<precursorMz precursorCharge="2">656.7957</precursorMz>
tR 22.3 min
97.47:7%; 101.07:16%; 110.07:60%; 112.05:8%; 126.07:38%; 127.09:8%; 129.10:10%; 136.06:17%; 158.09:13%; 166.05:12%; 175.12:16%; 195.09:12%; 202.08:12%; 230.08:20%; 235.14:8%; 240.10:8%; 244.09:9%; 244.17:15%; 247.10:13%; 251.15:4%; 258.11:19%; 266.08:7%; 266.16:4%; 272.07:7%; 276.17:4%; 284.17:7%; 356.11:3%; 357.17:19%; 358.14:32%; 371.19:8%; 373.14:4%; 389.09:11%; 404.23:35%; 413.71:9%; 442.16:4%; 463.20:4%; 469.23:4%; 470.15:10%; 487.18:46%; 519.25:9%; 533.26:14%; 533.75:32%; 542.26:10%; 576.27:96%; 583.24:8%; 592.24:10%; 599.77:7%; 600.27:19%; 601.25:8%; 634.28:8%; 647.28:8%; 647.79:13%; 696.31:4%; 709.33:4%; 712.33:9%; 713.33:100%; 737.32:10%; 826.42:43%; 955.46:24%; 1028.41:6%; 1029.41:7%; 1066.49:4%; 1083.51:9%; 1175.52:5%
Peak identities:
| m/z | ion |
|---|---|
| 175.12 | y1 +R |
| 276.17 | y2 +T |
| 404.23 | y3 +Q |
| 519.25 | y4 +D |
| 576.27 | y5 +G |
| 713.33 | y6 +H |
| 357.17 | y6++ |
| 826.42 | y7 +L |
| 413.71 | y7++ |
| 955.46 | y8 +E |
| 1083.51 | y9 +Q |
| 542.26 | y9++ |
| 599.77 | y10++ +D |
| 230.08 | b2 +(cam)-GD |
| 358.14 | b3 +Q |
| 487.18 | b4 +E |
| 600.27 | b5 +L |
| 737.32 | b6 +H |
| 158.09 | y1-NH3 |
| 696.31 | y6-NH3 |
| 469.23 | y8-H2O++ |
| 1066.49 | y9-NH3 |
| 533.26 | y9-H2O++ |
| 533.75 | y9-NH3++ |
| 470.15 | b4-NH3 |
| 583.24 | b5-NH3 |
| 202.08 | a2 |
| 709.33 | a6 |
| 647.79 | p-H2O++ |
| 195.09 | internal HG |
| 240.10 | internal QE-H2O |
| 244.09 | internal DQ |
| 251.15 | internal LH |
| 258.11 | internal QE |
| 371.19 | internal QEL |
| 373.14 | internal DQE |
| 101.07 | imm(Q) |
| 110.07 | imm(H) |
Peptide call: (cam)-GDQELHGDQTR (0.90)
Molecular formula: C51H81N19O22 | Monoisotopic mass: 1311.5804 Da | Error: -2.7 ppm | Intensity explained: 76% | Cleavages seen: 10 of 10 | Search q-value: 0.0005 | Protein: Cell adhesion molecule 3 (Cadm3, Q99N28) | Taxon: Mus musculus | Precursor neutral mass: 1311.577 Da | Order not fixed by the main ion series: none

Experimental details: Material from Mus musculus was analysed. Conditions of this sample: genotype: wild type. Cleaved with trypsin. The spectra come from Q Exactive Plus, and fragmentation was by HCD.